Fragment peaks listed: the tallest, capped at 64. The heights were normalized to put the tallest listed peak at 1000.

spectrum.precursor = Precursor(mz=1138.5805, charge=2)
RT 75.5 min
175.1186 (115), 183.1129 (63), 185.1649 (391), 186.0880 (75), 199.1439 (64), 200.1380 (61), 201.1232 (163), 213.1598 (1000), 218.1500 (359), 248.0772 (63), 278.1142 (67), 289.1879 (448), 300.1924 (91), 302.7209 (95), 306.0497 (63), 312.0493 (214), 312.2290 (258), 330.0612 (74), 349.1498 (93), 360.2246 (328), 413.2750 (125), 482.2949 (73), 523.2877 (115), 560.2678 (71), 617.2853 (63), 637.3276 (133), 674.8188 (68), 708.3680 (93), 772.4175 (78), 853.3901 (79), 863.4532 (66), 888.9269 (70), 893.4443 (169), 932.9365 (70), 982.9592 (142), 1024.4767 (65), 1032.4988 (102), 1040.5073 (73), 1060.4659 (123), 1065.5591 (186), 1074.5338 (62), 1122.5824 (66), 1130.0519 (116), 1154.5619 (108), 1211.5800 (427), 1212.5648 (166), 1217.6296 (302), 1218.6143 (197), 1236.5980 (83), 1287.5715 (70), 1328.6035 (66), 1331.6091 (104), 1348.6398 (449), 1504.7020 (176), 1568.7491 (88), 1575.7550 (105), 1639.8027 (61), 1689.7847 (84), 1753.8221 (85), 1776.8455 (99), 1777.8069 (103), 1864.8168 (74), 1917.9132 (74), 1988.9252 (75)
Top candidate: IVVTSSNAGVHGNFGQANYAAAK
P(correct): 0.99
Modified residues: none
Calculated mass: 2275.1345 Da
Matched intensity: 73%
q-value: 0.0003
Observed mass: 2275.146 Da
Order not fixed by the main ion series: I1-V2, G9-V10, G15-Q16, A22-K23
Ions assigned: y2 = 218.1500 | y3 = 289.1879 | y4 = 360.2246 | y5 = 523.2877 | y6 = 637.3276 | y7 = 708.3680 | y9 = 893.4443 | y10 = 1040.5073 | y11 = 1154.5619 | y12 = 1211.5800 | y13 = 1348.6398 | y13^2 = 674.8188 | y15 = 1504.7020 | y16 = 1575.7550 | y17 = 1689.7847 | y18 = 1776.8455 | y18^2 = 888.9269 | y20^2 = 982.9592 | y21^2 = 1032.4988 | b2 = 213.1598 | b3 = 312.2290 | b4 = 413.2750 | b8 = 772.4175 | b11 = 1065.5591 | b12 = 1122.5824 | b17 = 1639.8027 | y2-H2O = 200.1380 | y2-NH3 = 201.1232 | y13-NH3 = 1331.6091 | b5-H2O = 482.2949 | b13-H2O = 1218.6143 | a2 = 185.1649 | precursor-NH3^2 = 1130.0519 | internal-NA = 186.0880 | internal-VV = 199.1439 | internal-NY = 278.1142 | internal-VVT = 300.1924 | internal-ANY = 349.1498

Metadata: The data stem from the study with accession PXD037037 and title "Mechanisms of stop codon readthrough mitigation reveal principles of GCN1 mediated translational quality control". Species listed for the study: Caenorhabditis elegans and Homo sapiens. The protease here was trypsin. Instrument and fragmentation method: Q Exactive HF, HCD.